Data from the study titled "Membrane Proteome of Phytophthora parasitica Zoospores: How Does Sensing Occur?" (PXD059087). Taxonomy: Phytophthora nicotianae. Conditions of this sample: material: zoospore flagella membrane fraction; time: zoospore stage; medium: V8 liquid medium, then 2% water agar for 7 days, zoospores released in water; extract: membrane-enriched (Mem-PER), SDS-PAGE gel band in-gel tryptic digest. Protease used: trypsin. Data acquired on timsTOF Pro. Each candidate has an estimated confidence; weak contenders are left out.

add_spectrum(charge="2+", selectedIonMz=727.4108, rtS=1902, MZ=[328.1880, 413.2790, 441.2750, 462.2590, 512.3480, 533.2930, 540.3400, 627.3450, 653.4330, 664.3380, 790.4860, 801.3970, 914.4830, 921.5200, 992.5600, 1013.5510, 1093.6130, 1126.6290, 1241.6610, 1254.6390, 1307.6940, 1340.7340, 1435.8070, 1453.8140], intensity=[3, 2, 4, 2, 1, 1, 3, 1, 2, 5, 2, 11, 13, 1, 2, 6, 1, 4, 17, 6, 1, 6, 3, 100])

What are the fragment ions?
m/z 462.26: y4
m/z 533.29: y5 +A
m/z 664.34: y6 +M
m/z 801.40: y7 +H
m/z 914.48: y8 +L
m/z 1013.55: y9 +V
m/z 1126.63: y10 +L
m/z 1241.66: y11 +D
m/z 1340.73: y12 +V
m/z 328.19: b3 +LVD
m/z 441.28: b4 +L
m/z 540.34: b5 +V
m/z 653.43: b6 +L
m/z 790.49: b7 +H
m/z 921.52: b8 +M
m/z 992.56: b9 +A
m/z 1093.61: b10 +T
m/z 1307.69: b12 +VD
m/z 413.28: a4
m/z 512.35: a5
m/z 1453.81: prec

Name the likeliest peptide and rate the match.
1. LVDLVLHMATVDK, probability 99%

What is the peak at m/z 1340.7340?
The annotation at m/z 1340.7340 is y12, which stands for the last 12 residues (VDLVLHMATVDK), charge 1+.

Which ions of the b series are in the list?
b3, b4, b5, b6, b7, b8, b9, b10 and b12.

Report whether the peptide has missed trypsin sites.
No site was missed.

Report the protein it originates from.
Glyceraldehyde-3-phosphate dehydrogenase (AM588_10000198, A0A0W8CA57), residues 328 to 340 (not unique: other genes encoding it, 5).